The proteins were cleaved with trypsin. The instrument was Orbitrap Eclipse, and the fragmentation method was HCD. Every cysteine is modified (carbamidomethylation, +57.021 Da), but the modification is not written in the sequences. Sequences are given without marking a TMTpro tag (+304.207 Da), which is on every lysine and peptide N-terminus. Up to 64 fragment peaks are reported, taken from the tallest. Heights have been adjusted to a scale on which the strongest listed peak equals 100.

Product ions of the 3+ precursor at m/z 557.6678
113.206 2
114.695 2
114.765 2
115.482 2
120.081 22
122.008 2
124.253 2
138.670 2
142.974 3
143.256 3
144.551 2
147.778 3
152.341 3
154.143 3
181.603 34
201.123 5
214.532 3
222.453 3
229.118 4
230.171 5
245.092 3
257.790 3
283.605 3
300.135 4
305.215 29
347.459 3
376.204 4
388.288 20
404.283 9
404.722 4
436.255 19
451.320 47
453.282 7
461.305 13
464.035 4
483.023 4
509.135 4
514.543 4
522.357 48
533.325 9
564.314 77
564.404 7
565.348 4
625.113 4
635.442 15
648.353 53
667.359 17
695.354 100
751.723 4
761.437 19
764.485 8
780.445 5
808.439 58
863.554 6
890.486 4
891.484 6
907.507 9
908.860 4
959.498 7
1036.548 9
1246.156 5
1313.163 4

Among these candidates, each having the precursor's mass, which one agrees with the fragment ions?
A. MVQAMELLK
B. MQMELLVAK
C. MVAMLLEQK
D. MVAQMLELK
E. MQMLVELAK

E, MQMLVELAK.

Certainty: 99%
Fragment matches: y1 at 451.320 | y2 at 522.357 | y3 at 635.442 | y4 at 764.485 | y5 at 863.554 | b1 at 436.255 | b2 at 564.314 | b3 at 695.354 | b4 at 808.439 | b5 at 907.507 | b6 at 1036.548 | b5-NH3 at 890.486 | a3 at 667.359 | a4 at 780.445 | internal-VE-CO at 201.123 | internal-VE at 229.118 | whole tag at 305.215